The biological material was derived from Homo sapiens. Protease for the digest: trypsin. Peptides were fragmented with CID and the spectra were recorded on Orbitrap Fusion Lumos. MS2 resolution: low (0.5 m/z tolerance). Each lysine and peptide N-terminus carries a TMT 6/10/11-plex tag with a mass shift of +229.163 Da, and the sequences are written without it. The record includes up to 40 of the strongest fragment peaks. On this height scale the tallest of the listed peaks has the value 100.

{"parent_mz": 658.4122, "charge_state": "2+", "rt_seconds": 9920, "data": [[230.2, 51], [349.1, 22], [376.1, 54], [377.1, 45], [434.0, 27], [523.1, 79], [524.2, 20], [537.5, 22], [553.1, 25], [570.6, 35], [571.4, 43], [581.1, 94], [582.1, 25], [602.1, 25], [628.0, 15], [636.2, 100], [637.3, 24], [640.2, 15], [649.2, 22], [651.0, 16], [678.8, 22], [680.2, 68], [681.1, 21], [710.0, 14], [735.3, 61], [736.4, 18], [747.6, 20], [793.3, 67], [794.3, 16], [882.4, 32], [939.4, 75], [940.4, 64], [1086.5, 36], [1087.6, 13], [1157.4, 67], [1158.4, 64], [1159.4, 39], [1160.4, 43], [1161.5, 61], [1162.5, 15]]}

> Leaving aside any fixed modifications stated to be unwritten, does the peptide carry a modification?
No, none.

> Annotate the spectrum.
y1 +K: 376.1
y2 +F: 523.1
y3 +L: 636.2
y4 +V: 735.3
y5 +F: 882.4
y6 +G: 939.4
b2 +FG: 434.0
b3 +F: 581.1
b4 +V: 680.2
b5 +L: 793.3
a1: 349.1
a3: 553.1
prec-H2O(2+): 649.2
y2 13C: 524.2
b3 13C: 582.1
y3 13C: 637.3
b4 13C: 681.1
y4 13C: 736.4
b5 13C: 794.3

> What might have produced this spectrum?
FGFVLFK - 99%